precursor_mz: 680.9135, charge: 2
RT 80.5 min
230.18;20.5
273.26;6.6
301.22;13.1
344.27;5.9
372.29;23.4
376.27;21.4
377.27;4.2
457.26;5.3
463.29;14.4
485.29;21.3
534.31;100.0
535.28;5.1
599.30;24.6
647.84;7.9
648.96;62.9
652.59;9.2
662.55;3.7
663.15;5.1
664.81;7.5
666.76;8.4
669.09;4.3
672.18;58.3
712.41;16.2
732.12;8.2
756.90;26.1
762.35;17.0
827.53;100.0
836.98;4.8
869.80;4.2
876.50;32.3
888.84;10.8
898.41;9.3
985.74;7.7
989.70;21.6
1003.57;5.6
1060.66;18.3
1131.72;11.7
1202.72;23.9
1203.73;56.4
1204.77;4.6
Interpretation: [+229.1629]-AALNLDASK[+229.1629]
P(correct): 0.99
Competing matches: -
Mods: a TMT 6/10/11-plex tag on the N-terminus and a TMT 6/10/11-plex tag on K9; Calculated mass: 1359.8128 Da; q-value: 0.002; Peptide ends: one end was not made by the enzyme; Order not fixed by the main ion series: none
Interpreted peaks:
- 534.31: y3
- 827.53: b6
- 648.96: y4
- 672.18: prec-H2O²⁺
- 876.50: y6
- 599.30: b4
- 372.29: b2
- 989.70: y7
- 376.27: y1
- 485.29: b3
- 1060.66: y8
- 762.35: y5
- 712.41: b5
- 463.29: y2
- 301.22: b1
- 898.41: b7
- 985.74: b8
- 273.26: a1
- 344.27: a2
- 457.26: a3
- 535.28: y3+i
- 377.27: y1+i

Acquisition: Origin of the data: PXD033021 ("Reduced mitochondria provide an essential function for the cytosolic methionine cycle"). Organism: Paratrimastix pyriformis. Conditions of this sample: material: cells; tmt channels: differential centrifugation subcellular fractions (LOPIT). Proteins were cut into peptides with trypsin. Instrument: Orbitrap Fusion (fragmentation by CID). Low-resolution MS/MS; allow 0.5 m/z on fragment masses.